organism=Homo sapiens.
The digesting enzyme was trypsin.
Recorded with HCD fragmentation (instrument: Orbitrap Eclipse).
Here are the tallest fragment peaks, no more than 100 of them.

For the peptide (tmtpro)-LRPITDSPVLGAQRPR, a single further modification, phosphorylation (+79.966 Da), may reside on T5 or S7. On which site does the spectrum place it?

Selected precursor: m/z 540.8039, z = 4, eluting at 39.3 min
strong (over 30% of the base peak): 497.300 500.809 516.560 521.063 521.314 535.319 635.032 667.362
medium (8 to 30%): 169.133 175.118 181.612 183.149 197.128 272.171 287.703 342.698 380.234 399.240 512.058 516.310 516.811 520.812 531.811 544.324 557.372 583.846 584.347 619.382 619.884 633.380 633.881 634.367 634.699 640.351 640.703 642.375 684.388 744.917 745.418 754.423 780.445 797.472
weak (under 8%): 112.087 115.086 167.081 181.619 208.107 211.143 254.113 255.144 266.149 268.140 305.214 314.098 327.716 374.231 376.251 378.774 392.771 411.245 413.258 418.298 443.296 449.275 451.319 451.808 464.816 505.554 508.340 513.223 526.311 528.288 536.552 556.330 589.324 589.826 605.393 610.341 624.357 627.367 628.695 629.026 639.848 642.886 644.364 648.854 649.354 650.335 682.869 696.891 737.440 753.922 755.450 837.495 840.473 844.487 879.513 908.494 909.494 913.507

The fragment evidence, b5^2 at 443.296 and b6^2 at 500.809, agrees with S7 but not with T5. The modification is located at S7, i.e. (tmtpro)-LRPITDS(ph)PVLGAQRPR.

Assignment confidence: 99%
Peak labels: b7-H3PO4^2 (535.319); y9^2 (497.300); y6-NH3 (667.362); b6^2 (500.809); y7-NH3 (780.445); y6 (684.388); y2 (272.171); b2-NH3 (557.372); y10-H3PO4^2 (531.811); y7^2 (399.240); y7 (797.472); b2^2 (287.703); y1 (175.118); y12-H3PO4^2 isotope (640.351); b8-H3PO4^2 isotope (584.347); precursor-H3PO4^4 (516.310); y6^2 (342.698); y14-H3PO4^2 (744.917); b9-H3PO4^2 isotope (633.881); b8-H3PO4^2 (583.846); b9-H3PO4^2 (633.380); y12-H3PO4^2 (639.848); b1 (418.298); y2-NH3 (255.144); y5-NH3 (610.341); y11-H3PO4^2 isotope (589.826); cleaved tag (305.214); y8-NH3 (879.513); b5^2 (443.296); y11-H3PO4^2 (589.324); immonium R-NH3 (112.087); b4^2 (392.771); y3-NH3 (411.245); b3-NH3^2 (327.716); y5 (627.367); y4 (556.330); precursor-NH3^4 (536.552)